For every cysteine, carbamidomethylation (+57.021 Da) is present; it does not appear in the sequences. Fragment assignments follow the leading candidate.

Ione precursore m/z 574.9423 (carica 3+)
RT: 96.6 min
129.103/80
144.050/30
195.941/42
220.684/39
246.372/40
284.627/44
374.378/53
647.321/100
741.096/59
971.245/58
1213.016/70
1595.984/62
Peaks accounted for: y1-H2O (129.103), y5 (647.321)
Top candidate: KITSQAM(+15.99)NGETDFHK
Confidence: uncertain, 60%
Other candidates: none
Observed mass: 1721.805 Da

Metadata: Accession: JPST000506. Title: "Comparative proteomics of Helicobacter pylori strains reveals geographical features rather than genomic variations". Sample conditions: organism: Helicobacter pylori. Protein digestion was performed with trypsin.